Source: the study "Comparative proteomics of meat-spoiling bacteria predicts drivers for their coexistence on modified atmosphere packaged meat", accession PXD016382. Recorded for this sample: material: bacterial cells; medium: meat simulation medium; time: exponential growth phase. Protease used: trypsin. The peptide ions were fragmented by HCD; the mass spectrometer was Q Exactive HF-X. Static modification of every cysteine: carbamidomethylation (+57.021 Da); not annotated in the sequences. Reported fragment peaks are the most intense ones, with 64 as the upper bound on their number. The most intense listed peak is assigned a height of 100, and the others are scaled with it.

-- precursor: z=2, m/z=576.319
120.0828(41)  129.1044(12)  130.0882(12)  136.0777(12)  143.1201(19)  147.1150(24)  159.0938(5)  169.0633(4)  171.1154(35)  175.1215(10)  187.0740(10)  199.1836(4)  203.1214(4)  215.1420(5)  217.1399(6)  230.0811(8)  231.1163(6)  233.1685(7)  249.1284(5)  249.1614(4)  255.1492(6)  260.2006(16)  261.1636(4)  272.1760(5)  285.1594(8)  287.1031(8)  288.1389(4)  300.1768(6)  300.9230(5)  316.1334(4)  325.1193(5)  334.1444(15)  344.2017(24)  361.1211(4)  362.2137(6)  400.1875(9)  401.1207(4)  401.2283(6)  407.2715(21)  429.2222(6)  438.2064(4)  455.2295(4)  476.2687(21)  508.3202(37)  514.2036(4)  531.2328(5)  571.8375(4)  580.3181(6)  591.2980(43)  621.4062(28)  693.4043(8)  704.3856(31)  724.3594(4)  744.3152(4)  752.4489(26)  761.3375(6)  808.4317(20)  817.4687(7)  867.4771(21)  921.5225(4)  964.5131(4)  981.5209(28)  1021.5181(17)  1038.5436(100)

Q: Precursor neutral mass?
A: The value is 1150.623 Da, the product of (m/z − 1.00728) and 2.

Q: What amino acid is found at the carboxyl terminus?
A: Lysine, symbol K.

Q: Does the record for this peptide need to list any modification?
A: No reportable modification.

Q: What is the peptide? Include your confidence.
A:
1) IGNDMLTFLK: firm, 99%

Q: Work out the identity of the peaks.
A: {"120.0828": "Imm-F", "129.1044": "y1-18", "130.0882": "y1-17", "143.1201": "a2", "147.1150": "y1", "171.1154": "b2", "215.1420": "LT internal", "230.0811": "ND internal", "231.1163": "TF-18 internal", "233.1685": "FL-28 internal", "249.1284": "TF internal", "260.2006": "y2", "261.1636": "FL internal", "285.1594": "b3", "287.1031": "GND internal", "344.2017": "LTF-18 internal", "361.1211": "NDM internal", "362.2137": "LTF internal", "400.1875": "b4", "407.2715": "y3", "508.3202": "y4", "514.2036": "b5-17", "531.2328": "b5", "621.4062": "y5", "752.4489": "y6", "867.4771": "y7", "981.5209": "y8", "1021.5181": "y9-17", "1038.5436": "y9"}

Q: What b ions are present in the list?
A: b2, b3, b4 and b5.